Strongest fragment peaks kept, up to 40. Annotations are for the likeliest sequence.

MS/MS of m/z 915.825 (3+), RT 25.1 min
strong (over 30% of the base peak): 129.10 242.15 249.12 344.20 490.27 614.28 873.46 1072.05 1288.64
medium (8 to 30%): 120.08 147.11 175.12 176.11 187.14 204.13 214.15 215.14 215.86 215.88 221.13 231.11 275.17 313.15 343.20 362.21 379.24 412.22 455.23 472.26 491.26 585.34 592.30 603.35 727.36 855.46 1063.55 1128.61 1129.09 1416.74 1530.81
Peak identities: 147.11 = y1 +K | 204.13 = y2 +G | 275.17 = y3 +A | 592.30 = y6 +TTD | 1288.64 = y13 | 1416.74 = y14 +K | 1072.05 = y21++ | 249.12 = b2 +FT | 362.21 = b3 +I | 490.27 = b4 +Q | 603.35 = b5 +L | 129.10 = y1-H2O | 231.11 = b2-H2O | 344.20 = b3-H2O | 472.26 = b4-H2O | 585.34 = b5-H2O | 221.13 = a2 | 187.14 = TI-CO internal | 214.15 = IQ-CO internal | 215.14 = TI internal | 242.15 = IQ internal | 313.15 = PTN internal | 343.20 = TIQ internal | 412.22 = PTNV internal | 614.28 = PTNVSD internal | 120.08 = Imm-F
First choice: FTIQLPTNVSDIKPGQDVTVTTDAGK - high, 90%
Modifications: none
Formula: C120H197N31O42
Observed mass: 2744.453 Da

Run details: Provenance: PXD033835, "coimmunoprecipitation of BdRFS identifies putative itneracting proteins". Taxon: Brachypodium distachyon. Recorded for this sample: material: leaf; health: healthy; extract: co-immunoprecipitation eluate, in-gel trypsin digest. The digest was prepared with trypsin. Acquisition: HCD on Q Exactive HF.